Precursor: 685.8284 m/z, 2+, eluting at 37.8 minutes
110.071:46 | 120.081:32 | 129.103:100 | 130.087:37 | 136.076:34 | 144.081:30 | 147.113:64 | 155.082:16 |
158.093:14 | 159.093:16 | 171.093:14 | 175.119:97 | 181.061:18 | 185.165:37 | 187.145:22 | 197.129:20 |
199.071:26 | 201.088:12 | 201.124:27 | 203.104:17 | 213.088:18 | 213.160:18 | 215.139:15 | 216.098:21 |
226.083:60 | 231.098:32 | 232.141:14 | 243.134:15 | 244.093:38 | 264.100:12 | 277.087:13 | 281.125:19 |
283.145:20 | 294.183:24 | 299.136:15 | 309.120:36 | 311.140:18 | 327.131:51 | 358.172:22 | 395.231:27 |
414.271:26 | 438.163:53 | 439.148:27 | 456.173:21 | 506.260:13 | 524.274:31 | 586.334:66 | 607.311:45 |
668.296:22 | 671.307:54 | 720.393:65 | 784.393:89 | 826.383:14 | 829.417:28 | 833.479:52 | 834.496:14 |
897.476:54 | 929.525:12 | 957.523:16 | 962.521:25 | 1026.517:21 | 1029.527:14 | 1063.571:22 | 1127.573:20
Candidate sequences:
1. ENTEIIM[Oxidation]ETFK (prob. 99%)
Mods: oxidation on M7; Formula: C59H95N13O22S; Calculated monoisotopic mass: 1369.6435 Da; Precursor error: -0.9 ppm; Backbone bonds with an ion: 9 of 10; Residues whose order the peaks leave open: E1-N2
Assignments: 120.081 imm F | 129.103 y1-H2O | 130.087 y1-NH3 | 147.113 y1 | 216.098 a2 | 226.083 b2-H2O | 244.093 b2 | 294.183 y2 | 327.131 b3-H2O | 395.231 y3 | 456.173 b4-H2O | 506.260 y4-H2O | 524.274 y4 | 607.311 y5-CH4SO | 671.307 y5 | 720.393 y6-CH4SO | 784.393 y6 | 833.479 y7-CH4SO | 897.476 y7 | 962.521 y8-CH4SO | 1026.517 y8 | 1063.571 y9-CH4SO | 1127.573 y9

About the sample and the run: Protease used: trypsin. Frag. method: HCD.